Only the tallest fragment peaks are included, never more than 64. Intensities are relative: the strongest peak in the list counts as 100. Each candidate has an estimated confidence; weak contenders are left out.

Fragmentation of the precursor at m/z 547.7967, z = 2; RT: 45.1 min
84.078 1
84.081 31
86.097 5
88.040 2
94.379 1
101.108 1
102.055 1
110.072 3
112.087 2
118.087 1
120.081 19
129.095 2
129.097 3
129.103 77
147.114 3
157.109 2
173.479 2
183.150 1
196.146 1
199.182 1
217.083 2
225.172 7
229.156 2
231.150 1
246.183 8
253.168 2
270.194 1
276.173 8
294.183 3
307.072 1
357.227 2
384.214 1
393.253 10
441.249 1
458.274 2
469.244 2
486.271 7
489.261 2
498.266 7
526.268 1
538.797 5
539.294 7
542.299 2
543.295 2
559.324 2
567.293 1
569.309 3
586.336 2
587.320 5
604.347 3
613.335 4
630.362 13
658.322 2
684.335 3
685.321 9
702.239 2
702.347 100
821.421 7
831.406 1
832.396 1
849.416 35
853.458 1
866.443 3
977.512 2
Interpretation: RLSETDFKV, probability 99%
Precursor mass error: +1.9 ppm; Matched intensity: 65%; Protein match: Pre-mRNA-splicing regulator WTAP (WTAP, Q15007); Measured neutral mass: 1093.579 Da; Stretches of unproven order: R1-L2
Matched peaks:
84.081	imm(K-NH3)
86.097	imm(L/I)
88.040	imm(D)
101.108	imm(K)
102.055	imm(E)
112.087	imm(R-NH3)
118.087	y1
120.081	imm(F)
217.083	SE internal
229.156	y2-NH3
246.183	y2
253.168	b2-NH3
270.194	b2
276.173	FK internal
357.227	b3
393.253	y3
458.274	a4
469.244	b4-NH3
486.271	b4
489.261	b8 2+
538.797	precursor-H2O 2+
539.294	precursor-H2O 2+ isotope
559.324	a5
569.309	b5-H2O
587.320	b5
684.335	b6-H2O
685.321	b6-NH3
702.347	b6
821.421	a7
831.406	b7-H2O
832.396	b7-NH3
849.416	b7
977.512	b8

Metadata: Sample: Homo sapiens. The spectra come from peptides that were not subjected to protease digestion. Which instrument and fragmentation? Orbitrap Fusion and HCD.